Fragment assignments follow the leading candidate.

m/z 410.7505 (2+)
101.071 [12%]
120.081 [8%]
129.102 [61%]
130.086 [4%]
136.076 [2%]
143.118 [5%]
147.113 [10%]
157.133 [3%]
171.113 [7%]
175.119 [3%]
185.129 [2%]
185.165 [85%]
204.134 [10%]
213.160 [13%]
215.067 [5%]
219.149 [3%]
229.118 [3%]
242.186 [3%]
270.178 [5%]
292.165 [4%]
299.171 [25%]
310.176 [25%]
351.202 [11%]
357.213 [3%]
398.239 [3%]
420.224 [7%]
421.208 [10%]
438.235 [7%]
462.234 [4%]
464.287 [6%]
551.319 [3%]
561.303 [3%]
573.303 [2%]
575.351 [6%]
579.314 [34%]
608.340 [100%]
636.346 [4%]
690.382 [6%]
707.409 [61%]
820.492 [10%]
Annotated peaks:
| m/z | ion |
|---|---|
| 147.11 | y1 +K |
| 204.13 | y2 +G |
| 351.20 | y3 +F |
| 464.29 | y4 +L |
| 579.31 | y5 +D |
| 707.41 | y6 +K |
| 242.19 | b2 +LK |
| 357.21 | b3 +D |
| 129.10 | y1-H2O |
| 130.09 | y1-NH3 |
| 561.30 | y5-H2O |
| 690.38 | y6-NH3 |
| 820.49 | p |
| 120.08 | immonium F |
ID: LKDLFGK
How sure: highly likely, 90%
Elemental formula: C39H65N9O10; Precursor error: +1.2 ppm; Bonds covered: 6 of 6; Precursor neutral mass: 819.486 Da; Order taken from the database: none

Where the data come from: The sample was sourced from Homo sapiens. The digestion used trypsin. The peptides were measured on Q Exactive HF. The software merged each recognised isotope cluster into one peak at charge 1.